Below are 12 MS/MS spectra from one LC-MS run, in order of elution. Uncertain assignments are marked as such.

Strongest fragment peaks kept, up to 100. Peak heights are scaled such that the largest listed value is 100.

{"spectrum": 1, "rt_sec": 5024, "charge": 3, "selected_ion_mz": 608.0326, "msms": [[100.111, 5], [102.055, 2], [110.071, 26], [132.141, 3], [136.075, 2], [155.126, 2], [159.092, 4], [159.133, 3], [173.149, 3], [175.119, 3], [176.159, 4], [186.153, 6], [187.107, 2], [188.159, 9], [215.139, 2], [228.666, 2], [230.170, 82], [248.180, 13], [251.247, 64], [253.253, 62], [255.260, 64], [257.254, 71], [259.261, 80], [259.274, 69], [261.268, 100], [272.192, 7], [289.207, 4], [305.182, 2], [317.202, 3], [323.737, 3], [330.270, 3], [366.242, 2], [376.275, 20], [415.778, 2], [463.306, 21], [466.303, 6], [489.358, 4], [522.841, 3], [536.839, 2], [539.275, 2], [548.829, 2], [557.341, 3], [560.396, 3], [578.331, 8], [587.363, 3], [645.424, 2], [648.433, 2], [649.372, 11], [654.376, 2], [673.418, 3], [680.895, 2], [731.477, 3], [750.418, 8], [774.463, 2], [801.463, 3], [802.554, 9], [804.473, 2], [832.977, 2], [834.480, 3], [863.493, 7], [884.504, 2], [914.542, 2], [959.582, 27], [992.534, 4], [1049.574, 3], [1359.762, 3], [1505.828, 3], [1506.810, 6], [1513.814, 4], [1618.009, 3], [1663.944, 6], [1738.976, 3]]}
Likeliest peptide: (+229.16)-SK(+229.16)GVELTAN(+0.98)SK(+229.16)
Est. probability: 0.90
Theoretical neutral mass: 1821.0816 Da
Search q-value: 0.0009
Species: Mytilus galloprovincialis
Fragment annotation:
- Imm-E, 102.055
- whole tag, 230.170
- a1, 289.207
- b1, 317.202
- b3²⁺, 366.242
- y1, 376.275
- b4²⁺, 415.778
- y2, 463.306
- b6²⁺, 536.839
- y3, 578.331
- b7²⁺, 587.363
- y4, 649.372
- b3, 731.477
- y5, 750.418
- y6, 863.493
- b5, 959.582
- y7, 992.534
- b9, 1359.762

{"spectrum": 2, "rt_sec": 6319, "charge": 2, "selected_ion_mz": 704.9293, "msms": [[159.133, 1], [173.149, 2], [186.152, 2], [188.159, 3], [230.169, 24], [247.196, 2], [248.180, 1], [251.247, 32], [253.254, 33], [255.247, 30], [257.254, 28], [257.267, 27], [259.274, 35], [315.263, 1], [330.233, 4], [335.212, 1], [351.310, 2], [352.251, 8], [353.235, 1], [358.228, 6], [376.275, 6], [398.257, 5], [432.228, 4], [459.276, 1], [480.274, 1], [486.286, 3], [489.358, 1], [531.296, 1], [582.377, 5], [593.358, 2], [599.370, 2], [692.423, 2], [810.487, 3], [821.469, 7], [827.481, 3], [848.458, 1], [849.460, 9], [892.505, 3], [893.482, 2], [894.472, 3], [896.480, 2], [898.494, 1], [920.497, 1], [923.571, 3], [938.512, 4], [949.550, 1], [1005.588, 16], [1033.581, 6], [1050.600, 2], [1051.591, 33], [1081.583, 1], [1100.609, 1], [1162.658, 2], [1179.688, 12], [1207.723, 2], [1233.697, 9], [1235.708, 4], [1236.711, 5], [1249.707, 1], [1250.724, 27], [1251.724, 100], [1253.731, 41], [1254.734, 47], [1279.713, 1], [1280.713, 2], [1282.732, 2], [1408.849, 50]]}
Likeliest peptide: (+229.16)-QQIVEAIK(+229.16) with a sodium ion in place of a proton (+21.982 Da); the site is not settled
Est. probability: 0.40
Close rivals: something else (0.60)
Fragment annotation:
- whole tag, 230.169
- a1, 330.233
- b1, 358.228
- y1, 376.275
- b2, 486.286
- y2, 489.358
- b3, 599.370
- y5, 810.487
- a5, 821.469
- b5, 849.460
- a6, 892.505
- b6, 920.497
- y6, 923.571
- a7, 1005.588
- b7, 1033.581
- parent, 1408.849

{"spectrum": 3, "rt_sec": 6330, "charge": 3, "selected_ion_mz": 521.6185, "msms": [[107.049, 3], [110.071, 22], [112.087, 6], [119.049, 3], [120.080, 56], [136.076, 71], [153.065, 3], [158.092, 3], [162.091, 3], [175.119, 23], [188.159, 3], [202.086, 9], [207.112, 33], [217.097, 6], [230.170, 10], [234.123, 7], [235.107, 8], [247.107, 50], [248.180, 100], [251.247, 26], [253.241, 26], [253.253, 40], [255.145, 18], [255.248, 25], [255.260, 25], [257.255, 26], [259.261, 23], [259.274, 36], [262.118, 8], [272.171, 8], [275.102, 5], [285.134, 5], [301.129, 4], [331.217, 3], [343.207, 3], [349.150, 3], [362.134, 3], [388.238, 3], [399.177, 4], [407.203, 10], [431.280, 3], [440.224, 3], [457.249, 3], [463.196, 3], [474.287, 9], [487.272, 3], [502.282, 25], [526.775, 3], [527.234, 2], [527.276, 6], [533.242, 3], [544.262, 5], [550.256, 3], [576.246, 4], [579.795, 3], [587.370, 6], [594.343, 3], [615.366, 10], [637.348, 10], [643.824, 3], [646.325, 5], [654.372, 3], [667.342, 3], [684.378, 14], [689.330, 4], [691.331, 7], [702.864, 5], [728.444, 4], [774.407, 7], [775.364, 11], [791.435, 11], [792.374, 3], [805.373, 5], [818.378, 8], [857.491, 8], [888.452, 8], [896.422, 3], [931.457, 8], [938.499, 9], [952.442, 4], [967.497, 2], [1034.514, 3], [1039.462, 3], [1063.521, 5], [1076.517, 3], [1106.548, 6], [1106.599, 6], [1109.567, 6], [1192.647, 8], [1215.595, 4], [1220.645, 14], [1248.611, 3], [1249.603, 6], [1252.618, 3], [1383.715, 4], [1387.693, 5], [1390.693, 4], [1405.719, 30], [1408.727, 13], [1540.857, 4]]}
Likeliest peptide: (+229.16)-TGNILEINNAPR + a sodium ion in place of a proton (+21.982 Da) (site open)
Est. probability: 0.90
Species: Mytilus galloprovincialis
Fragment annotation:
- Imm-R-NH3, 112.087
- y1-NH3, 158.092
- y1, 175.119
- whole tag, 230.170
- y2-NH3, 255.145
- y2, 272.171
- b1, 331.217
- y3, 343.207
- b2, 388.238
- y4-NH3, 440.224
- y4, 457.249
- a3, 474.287
- b3, 502.282
- y10-NH3²⁺, 579.795
- a4, 587.370
- b4, 615.366
- y6, 684.378
- b5, 728.444
- y7-NH3, 818.378
- y8-NH3, 931.457
- b8, 1106.599
- a9, 1192.647
- b9, 1220.645

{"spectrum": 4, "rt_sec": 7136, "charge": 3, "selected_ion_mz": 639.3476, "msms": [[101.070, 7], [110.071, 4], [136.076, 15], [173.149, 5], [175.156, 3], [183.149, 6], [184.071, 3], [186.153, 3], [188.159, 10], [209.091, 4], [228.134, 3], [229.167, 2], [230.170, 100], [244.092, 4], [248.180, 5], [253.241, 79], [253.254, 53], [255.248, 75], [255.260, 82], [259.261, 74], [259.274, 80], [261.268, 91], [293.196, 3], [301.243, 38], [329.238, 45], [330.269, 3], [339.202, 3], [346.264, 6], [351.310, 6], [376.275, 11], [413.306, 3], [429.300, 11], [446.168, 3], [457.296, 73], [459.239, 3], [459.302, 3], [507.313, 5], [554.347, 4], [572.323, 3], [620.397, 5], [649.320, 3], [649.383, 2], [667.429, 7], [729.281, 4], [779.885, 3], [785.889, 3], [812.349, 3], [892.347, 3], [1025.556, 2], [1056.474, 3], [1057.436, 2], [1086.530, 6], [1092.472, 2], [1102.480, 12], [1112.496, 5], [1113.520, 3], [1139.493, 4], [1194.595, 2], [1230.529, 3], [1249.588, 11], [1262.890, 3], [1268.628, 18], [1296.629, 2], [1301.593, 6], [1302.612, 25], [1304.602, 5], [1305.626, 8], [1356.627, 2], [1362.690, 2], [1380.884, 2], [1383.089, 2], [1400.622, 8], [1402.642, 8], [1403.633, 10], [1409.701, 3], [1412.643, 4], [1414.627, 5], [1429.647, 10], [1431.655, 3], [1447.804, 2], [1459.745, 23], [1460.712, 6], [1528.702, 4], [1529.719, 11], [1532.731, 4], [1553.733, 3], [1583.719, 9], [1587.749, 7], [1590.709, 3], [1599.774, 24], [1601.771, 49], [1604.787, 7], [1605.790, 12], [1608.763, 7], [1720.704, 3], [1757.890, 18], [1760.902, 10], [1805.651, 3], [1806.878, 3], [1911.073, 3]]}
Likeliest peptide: (+229.16)-VQPIYGGSNEIMK(+229.16) with a sodium ion in place of a proton (+21.982 Da) (unlocalised)
Est. probability: 0.90
Species: Mytilus galloprovincialis
Fragment annotation:
- Imm-Q, 101.070
- Imm-Y, 136.076
- whole tag, 230.170
- a1, 301.243
- b1, 329.238
- y1, 376.275
- a2, 429.300
- b2, 457.296
- y2, 507.313
- b3, 554.347
- y3, 620.397
- b4, 667.429
- y12-NH3²⁺, 785.889
- y8, 1086.530
- y9, 1249.588
- b10, 1296.629
- y10, 1362.690
- b11, 1409.701
- y11, 1459.745

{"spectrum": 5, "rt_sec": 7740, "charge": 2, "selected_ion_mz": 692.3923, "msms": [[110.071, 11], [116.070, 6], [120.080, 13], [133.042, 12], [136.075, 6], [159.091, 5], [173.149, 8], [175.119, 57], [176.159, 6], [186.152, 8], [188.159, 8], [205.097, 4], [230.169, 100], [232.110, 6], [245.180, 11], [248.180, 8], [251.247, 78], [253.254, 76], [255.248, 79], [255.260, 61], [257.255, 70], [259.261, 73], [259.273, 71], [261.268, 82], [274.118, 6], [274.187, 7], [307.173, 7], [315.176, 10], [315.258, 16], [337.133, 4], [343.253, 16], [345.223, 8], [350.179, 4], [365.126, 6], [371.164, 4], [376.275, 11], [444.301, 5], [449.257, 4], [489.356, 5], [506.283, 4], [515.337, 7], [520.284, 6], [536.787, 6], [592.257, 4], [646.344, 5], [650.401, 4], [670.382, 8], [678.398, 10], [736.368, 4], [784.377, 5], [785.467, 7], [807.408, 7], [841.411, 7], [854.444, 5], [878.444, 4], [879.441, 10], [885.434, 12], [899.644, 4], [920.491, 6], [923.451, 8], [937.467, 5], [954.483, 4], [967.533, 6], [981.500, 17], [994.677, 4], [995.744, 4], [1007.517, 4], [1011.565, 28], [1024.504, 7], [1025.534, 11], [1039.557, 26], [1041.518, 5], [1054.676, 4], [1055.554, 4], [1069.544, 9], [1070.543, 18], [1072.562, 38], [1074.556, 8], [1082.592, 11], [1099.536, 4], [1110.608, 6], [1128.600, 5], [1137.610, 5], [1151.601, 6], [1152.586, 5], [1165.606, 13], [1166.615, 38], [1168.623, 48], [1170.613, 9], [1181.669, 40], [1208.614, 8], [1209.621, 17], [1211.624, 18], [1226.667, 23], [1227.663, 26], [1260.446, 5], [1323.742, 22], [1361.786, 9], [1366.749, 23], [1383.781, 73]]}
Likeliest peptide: (+229.16)-ITAYIPEAVR, carrying a sodium ion in place of a proton (+21.982 Da) at an undetermined site
Est. probability: 0.40
Close rivals: something else (0.60)
Fragment annotation:
- Imm-Y, 136.075
- y1, 175.119
- whole tag, 230.169
- y2, 274.187
- a1, 315.258
- b1, 343.253
- y3, 345.223
- b2, 444.301
- b3, 515.337
- a4, 650.401
- b4, 678.398
- y8-NH3, 923.451
- a7, 1011.565
- y9-NH3, 1024.504
- b7, 1039.557
- parent, 1383.781

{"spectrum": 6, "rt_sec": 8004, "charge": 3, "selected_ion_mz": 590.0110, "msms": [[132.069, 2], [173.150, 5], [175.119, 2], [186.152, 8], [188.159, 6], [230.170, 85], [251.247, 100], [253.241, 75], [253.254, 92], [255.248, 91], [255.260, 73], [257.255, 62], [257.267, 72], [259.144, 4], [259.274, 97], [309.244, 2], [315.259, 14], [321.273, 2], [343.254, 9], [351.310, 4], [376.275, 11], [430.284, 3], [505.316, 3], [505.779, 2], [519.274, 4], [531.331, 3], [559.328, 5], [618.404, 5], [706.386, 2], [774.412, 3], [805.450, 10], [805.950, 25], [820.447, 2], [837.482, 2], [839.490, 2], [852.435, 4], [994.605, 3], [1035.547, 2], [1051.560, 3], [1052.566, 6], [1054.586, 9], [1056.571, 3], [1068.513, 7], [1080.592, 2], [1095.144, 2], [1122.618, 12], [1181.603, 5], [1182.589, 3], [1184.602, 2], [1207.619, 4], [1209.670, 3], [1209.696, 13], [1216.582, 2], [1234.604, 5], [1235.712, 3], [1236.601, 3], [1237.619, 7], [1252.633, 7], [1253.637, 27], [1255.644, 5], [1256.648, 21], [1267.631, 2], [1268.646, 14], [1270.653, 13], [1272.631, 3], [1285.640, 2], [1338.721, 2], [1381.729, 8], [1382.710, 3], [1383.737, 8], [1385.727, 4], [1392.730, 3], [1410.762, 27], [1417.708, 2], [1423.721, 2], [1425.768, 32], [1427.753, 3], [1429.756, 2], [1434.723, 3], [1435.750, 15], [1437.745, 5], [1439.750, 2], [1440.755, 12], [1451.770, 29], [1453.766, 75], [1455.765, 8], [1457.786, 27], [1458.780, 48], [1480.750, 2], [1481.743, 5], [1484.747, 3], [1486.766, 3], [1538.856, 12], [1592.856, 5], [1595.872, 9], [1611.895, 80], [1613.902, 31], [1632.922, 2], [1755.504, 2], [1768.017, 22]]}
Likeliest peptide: no peptide assigned

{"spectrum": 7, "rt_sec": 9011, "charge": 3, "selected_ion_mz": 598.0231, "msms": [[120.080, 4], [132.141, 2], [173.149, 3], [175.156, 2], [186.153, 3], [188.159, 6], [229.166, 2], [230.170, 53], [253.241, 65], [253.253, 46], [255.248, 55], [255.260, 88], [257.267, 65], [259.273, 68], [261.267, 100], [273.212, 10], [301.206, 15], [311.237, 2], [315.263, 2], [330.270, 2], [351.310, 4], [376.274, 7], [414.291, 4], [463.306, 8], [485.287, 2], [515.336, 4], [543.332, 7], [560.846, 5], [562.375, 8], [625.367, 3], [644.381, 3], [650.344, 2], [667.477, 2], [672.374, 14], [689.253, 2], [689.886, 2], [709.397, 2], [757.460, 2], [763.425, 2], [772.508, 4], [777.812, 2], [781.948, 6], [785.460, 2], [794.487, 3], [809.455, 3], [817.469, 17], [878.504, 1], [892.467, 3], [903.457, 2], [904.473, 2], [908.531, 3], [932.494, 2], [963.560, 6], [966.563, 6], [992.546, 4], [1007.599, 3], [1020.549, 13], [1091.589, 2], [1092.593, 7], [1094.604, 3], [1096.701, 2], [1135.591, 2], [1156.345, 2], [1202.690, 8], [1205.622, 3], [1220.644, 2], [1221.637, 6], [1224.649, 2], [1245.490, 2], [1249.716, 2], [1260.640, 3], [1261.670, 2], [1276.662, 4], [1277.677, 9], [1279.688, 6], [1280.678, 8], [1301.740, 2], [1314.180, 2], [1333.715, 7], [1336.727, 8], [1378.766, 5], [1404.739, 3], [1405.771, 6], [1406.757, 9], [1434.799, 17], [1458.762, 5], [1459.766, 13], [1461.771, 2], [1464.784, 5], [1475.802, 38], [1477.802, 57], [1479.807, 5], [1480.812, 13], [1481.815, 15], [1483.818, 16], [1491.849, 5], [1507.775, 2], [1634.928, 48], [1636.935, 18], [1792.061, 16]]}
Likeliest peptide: not identified

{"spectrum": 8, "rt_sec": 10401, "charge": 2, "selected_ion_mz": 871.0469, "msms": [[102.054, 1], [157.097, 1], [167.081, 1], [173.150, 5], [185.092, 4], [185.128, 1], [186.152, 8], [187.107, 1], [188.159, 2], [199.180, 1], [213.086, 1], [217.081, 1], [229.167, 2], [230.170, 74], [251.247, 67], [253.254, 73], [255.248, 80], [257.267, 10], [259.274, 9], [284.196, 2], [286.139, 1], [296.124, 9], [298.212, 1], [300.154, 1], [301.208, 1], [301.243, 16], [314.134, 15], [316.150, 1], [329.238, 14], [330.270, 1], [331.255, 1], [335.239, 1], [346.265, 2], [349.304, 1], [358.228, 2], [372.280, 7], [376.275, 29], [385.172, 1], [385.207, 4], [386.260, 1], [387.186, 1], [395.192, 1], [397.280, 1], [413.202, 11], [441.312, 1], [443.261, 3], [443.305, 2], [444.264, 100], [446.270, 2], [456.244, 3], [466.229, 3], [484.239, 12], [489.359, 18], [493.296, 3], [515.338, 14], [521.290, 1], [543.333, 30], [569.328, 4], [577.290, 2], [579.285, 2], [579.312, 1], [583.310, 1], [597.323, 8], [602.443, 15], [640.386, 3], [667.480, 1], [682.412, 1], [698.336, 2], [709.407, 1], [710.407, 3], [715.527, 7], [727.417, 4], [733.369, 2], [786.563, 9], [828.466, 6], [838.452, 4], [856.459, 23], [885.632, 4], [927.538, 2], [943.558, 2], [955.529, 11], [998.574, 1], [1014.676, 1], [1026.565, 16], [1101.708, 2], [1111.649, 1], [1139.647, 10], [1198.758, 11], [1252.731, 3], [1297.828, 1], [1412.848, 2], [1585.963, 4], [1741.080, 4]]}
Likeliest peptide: (+229.16)-VDVPSEVALLIK(+229.16)
Est. probability: 0.75
Close rivals: something else (0.25)
Fragment annotation:
- Imm-E, 102.054
- internal PS-CO, 157.097
- internal PS-H2O, 167.081
- internal PS, 185.092
- internal AL, 185.128
- internal SE, 217.081
- whole tag, 230.170
- internal VAL, 284.196
- internal PSE-H2O, 296.124
- internal ALL, 298.212
- internal EVA, 300.154
- a1, 301.243
- internal PSE, 314.134
- internal SEV, 316.150
- b1, 329.238
- y1, 376.275
- internal SEVA, 387.186
- internal VALL, 397.280
- internal VPSE, 413.202
- b2, 444.264
- internal PSEVA, 484.239
- y2, 489.359
- a3, 515.338
- b3, 543.333
- internal PSEVAL, 597.323
- y3, 602.443
- b4, 640.386
- b5-H2O, 709.407
- y4, 715.527
- b5, 727.417
- y5, 786.563
- a6, 828.466
- b6-H2O, 838.452
- b6, 856.459
- y6, 885.632
- a7, 927.538
- b7, 955.529
- a8, 998.574
- y7, 1014.676
- b8, 1026.565
- y8, 1101.708
- a9, 1111.649
- b9, 1139.647
- y9, 1198.758
- b10, 1252.731
- y10, 1297.828
- y11, 1412.848
- parent, 1741.080

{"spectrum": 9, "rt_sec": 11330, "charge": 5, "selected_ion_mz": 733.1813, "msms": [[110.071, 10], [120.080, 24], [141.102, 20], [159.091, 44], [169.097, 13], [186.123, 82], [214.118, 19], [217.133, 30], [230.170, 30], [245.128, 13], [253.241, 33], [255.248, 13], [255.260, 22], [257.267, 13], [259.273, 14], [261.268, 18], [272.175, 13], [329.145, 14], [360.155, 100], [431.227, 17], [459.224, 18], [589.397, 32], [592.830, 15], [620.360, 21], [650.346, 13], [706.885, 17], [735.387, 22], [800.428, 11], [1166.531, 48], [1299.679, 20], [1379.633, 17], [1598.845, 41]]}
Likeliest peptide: NVDANMDK(+229.16)FDIPFDVIWLDIEHTDGK(+229.16)R
Est. probability: 0.90
Theoretical neutral mass: 3660.8652 Da
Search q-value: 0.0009
Species: Mytilus galloprovincialis
Fragment annotation:
- Imm-H, 110.071
- Imm-F, 120.080
- Imm-W, 159.091
- a2, 186.123
- b2, 214.118
- internal PF-CO, 217.133
- whole tag, 230.170
- internal PF, 245.128
- b3, 329.145
- internal PFD, 360.155
- internal PFDV, 459.224
- y3, 589.397
- y8²⁺, 592.830
- internal DK(+229.16)F, 620.360
- y9²⁺, 650.346
- y10²⁺, 706.885
- internal DK(+229.16)FD, 735.387
- y9, 1299.679
- b10, 1379.633
- y11, 1598.845

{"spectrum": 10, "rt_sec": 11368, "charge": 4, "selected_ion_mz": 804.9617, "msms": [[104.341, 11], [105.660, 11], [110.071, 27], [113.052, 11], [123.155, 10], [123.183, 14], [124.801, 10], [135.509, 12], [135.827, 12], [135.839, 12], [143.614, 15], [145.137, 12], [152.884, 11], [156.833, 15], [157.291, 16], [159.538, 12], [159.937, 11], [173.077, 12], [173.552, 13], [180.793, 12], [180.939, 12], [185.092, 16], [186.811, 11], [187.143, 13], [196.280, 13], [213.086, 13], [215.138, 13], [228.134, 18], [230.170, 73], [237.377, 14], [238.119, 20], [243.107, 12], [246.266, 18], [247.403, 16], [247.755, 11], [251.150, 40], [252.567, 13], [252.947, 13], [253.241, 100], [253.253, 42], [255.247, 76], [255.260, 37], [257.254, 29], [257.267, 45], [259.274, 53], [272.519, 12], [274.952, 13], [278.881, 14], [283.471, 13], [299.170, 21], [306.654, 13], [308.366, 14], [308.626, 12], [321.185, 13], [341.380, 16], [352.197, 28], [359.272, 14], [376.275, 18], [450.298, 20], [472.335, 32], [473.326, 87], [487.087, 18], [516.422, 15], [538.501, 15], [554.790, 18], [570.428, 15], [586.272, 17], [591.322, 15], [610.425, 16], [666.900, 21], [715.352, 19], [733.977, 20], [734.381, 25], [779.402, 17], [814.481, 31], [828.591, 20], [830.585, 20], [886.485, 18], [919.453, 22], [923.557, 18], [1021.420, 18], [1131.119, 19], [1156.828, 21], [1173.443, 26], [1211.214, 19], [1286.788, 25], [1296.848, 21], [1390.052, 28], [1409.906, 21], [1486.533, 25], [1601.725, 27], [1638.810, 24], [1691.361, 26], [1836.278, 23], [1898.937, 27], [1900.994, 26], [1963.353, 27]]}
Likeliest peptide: IHTPDLGGQATTLEVVQAVIDDIK(+229.16)PK(+229.16)
Est. probability: 0.90
Theoretical neutral mass: 3215.8171 Da
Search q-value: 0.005
Species: Mytilus galloprovincialis
Fragment annotation:
- Imm-H, 110.071
- whole tag, 230.170
- b2, 251.150
- b3, 352.197
- y1, 376.275
- y4²⁺, 472.335
- y2, 473.326
- b7, 734.381
- y3, 830.585
- b9, 919.453
- y7, 1286.788

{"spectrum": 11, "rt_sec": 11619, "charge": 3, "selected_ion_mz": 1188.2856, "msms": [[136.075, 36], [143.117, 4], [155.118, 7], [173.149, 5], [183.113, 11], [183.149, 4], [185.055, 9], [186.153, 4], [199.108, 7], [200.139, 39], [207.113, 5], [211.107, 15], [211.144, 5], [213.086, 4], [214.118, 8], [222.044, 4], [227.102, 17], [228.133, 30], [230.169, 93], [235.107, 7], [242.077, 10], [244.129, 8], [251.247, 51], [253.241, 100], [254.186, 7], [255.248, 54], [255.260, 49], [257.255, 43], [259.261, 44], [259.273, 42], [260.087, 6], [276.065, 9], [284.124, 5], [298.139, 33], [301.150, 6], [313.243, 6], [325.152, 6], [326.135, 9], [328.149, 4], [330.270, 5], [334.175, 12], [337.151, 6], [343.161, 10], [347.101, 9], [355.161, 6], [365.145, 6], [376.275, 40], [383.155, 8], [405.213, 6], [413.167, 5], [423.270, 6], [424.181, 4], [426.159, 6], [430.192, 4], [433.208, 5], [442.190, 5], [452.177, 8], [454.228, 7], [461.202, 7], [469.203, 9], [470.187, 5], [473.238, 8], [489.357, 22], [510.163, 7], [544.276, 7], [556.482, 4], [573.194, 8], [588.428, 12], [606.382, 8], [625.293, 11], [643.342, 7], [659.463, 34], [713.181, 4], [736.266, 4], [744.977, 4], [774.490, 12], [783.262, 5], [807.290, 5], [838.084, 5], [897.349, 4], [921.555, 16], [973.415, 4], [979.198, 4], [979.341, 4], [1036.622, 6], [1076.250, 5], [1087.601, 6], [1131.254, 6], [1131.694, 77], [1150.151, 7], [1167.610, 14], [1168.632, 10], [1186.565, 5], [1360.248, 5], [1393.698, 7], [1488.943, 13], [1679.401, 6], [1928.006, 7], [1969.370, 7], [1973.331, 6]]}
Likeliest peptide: NLDSGVGLYAC(+57.02)DPEAYTTFK(+229.16)PLFDAVIK(+229.16)
Est. probability: 0.90
Theoretical neutral mass: 3561.8471 Da
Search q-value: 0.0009
Species: Mytilus galloprovincialis
Fragment annotation:
- Imm-Y, 136.075
- a2, 200.139
- b2-NH3, 211.107
- internal GVG, 214.118
- b2, 228.133
- whole tag, 230.169
- internal DSG-H2O, 242.077
- internal SGV, 244.129
- internal DSG, 260.087
- internal PEA, 298.139
- internal SGVG, 301.150
- b3-H2O, 325.152
- b3-NH3, 326.135
- internal GLY, 334.175
- b3, 343.161
- internal AC(+57.02)D, 347.101
- y1, 376.275
- internal GLYA, 405.213
- b4-NH3, 413.167
- b4, 430.192
- internal FDAV, 433.208
- internal PEAY, 461.202
- b5-H2O, 469.203
- b5-NH3, 470.187
- internal PLFD, 473.238
- y2, 489.357
- internal YAC(+57.02)D, 510.163
- internal PLFDA, 544.276
- y3, 588.428
- internal TFK(+229.16), 606.382
- b7-H2O, 625.293
- internal PLFDAV, 643.342
- y4, 659.463
- y9²⁺, 744.977
- y5, 774.490
- y6, 921.555
- y14²⁺, 1036.622
- y8, 1131.694
- y9, 1488.943

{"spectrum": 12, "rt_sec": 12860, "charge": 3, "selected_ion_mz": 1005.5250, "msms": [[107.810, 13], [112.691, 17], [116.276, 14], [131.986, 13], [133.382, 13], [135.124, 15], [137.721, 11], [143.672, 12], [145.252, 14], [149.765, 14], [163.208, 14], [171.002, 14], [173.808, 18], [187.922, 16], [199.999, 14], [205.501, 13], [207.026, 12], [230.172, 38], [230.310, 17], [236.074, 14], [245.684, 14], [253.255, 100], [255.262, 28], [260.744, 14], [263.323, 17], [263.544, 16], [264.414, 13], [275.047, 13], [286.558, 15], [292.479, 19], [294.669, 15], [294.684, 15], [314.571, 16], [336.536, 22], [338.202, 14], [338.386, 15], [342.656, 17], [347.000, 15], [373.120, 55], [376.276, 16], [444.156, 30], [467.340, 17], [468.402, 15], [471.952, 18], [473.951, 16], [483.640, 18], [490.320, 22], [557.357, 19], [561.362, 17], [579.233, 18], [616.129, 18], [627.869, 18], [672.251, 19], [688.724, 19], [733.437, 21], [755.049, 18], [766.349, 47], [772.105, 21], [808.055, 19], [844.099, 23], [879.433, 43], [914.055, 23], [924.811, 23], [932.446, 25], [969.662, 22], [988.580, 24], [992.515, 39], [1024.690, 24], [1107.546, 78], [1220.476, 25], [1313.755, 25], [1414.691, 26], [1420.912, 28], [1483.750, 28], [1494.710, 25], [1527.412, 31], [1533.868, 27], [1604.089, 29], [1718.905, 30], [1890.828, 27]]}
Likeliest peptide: (+229.16)-EYEDIIDPC(+57.02)DAYSLLALAATANK(+229.16)
Est. probability: 0.90
Theoretical neutral mass: 3013.5360 Da
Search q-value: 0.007
Species: Mytilus galloprovincialis
Fragment annotation:
- whole tag, 230.172
- y1, 376.276
- y2, 490.320
- y3, 561.362
- y5, 733.437
- b4, 766.349
- b5, 879.433
- b6, 992.515
- b7, 1107.546

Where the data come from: The sample analysed here came from Mytilus galloprovincialis. Sample conditions: material: oocytes; multiplexed conditions: seawater control, DMSO 1.5 M, ethylene glycol 1.5 M, each cryoprotectant with flash freezing or monitored slow freezing; fraction: 5. The digesting enzyme was trypsin. Analysis was carried out on LTQ Orbitrap Elite.